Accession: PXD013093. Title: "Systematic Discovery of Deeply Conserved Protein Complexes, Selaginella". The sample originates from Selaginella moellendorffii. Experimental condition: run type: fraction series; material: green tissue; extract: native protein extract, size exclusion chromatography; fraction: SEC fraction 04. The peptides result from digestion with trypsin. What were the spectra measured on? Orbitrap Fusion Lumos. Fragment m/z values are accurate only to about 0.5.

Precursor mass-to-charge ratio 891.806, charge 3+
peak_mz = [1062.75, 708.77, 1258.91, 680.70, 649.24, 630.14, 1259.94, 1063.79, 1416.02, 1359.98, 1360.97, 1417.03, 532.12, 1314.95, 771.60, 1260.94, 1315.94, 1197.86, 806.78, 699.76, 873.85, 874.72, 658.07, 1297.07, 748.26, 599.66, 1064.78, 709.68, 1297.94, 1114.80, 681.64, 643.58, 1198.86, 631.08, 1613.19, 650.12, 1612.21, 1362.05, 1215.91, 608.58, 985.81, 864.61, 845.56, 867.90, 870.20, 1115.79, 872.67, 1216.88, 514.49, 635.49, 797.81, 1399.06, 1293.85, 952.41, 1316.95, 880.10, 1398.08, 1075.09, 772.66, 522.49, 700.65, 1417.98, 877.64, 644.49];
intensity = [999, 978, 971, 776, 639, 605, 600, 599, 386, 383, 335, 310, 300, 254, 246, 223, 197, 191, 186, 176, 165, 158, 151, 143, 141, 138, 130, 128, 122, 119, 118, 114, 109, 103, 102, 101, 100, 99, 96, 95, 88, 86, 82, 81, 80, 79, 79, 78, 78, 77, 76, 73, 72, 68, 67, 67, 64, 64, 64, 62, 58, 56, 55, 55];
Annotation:
m/z 1062.75: y9
m/z 532.12: y9++
m/z 1258.91: y11 +PV
m/z 630.14: y11++
m/z 1359.98: y12 +T
m/z 680.70: y12++
m/z 952.41: y17++
m/z 514.49: b5
m/z 643.58: b6 +E
m/z 771.60: b8 +GA
m/z 872.67: b9 +T
m/z 985.81: b10 +L
m/z 1114.80: b11 +E
m/z 1215.91: b12 +T
m/z 608.58: b12++
m/z 1314.95: b13 +V
m/z 658.07: b13++
m/z 1416.02: b14 +T
m/z 708.77: b14++
m/z 1612.21: b16 +PV
m/z 806.78: b16++
m/z 1197.86: b12-H2O
m/z 599.66: b12-H2O++
m/z 649.24: b13-H2O++
m/z 699.76: b14-H2O++
m/z 748.26: b15-H2O++
m/z 797.81: b16-H2O++
m/z 644.49: b6 M+1
m/z 772.66: b8 M+1
m/z 1063.79: y9 M+1
m/z 1115.79: b11 M+1
m/z 1198.86: b12-H2O M+1
m/z 1216.88: b12 M+1
m/z 1259.94: y11 M+1
m/z 1315.94: b13 M+1
m/z 1360.97: y12 M+1
m/z 1417.03: b14 M+1
m/z 1613.19: b16 M+1
Peptide call: PGFIVEGATLETVTPVPYDVVNDLK
Posterior probability: 0.99
Competing matches: none close
Mods: none; Formula: C123H193N27O39; Intensity explained: 81%; Bond coverage: 10 of 24; Species: Selaginella moellendorffii; Observed mass: 2672.396 Da; Stretches of unproven order: P1-V5, G7-A8, P15-V16, P17-K25